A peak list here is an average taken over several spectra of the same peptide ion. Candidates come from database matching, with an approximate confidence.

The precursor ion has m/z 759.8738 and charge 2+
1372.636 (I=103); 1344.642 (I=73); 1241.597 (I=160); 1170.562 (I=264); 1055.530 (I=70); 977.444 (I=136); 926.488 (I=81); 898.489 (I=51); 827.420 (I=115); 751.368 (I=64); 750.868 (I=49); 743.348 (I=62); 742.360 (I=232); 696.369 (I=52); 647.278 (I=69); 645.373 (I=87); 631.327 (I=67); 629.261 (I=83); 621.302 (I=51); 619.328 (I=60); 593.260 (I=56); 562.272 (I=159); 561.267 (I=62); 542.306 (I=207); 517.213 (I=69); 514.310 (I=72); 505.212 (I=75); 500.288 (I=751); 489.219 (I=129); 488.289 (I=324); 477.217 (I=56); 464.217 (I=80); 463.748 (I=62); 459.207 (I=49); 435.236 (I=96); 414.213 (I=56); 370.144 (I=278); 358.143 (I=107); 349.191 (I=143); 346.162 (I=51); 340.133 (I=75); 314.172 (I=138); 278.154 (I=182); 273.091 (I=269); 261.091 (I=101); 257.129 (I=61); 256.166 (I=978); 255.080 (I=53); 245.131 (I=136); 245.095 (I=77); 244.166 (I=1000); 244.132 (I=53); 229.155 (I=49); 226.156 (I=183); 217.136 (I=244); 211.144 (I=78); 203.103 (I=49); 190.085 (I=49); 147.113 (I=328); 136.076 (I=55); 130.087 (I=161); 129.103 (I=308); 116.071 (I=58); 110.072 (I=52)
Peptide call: GRSQLPGMVEDAMK - 0.99
Chemical formula: C62H107N19O21S2 | Share of listed intensity explained: 31% | Cleavages seen: 7 of 13 | Residues whose order the peaks leave open: G1-L5, P6-M8
Ion assignments: 147.113 y1, 278.154 y2, 349.191 y3, 464.217 y4, 593.260 y5, 977.444 y9, 542.306 b5, 827.420 b8, 414.213 b8++, 926.488 b9, 463.748 b9++, 1055.530 b10, 1170.562 b11, 1241.597 b12, 621.302 b12++, 1372.636 b13, 129.103 y1-H2O, 130.087 y1-NH3, 514.310 a5, 898.489 a9, 1344.642 a13, 750.868 parent-H2O++, 751.368 parent-NH3++, 629.261 int. PGMVED

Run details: organism=Escherichia coli. Fragmentation by HCD.